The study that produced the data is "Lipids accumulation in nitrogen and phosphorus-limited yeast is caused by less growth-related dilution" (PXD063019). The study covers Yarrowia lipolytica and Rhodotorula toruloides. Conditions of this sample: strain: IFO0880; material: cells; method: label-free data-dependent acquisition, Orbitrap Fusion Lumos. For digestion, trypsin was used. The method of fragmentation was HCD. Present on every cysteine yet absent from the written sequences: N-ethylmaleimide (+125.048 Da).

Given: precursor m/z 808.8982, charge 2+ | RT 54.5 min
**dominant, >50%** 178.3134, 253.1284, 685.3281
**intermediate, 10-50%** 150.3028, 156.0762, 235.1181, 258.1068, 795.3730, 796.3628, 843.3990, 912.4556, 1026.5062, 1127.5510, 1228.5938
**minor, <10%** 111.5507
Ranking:
1. TSSLTTNVQPFSTPH (very high, 99%)
Mods: none
Share of listed intensity explained: 82%
Matched peaks: 156.0762 (y1+), 235.1181 (y2-H2O+), 253.1284 (y2+), 258.1068 (b3-H2O+), 685.3281 (y6+), 795.3730 (y7-H2O+), 796.3628 (y7-NH3+), 912.4556 (y8+), 1026.5062 (y9+), 1127.5510 (y10+), 1228.5938 (y11+)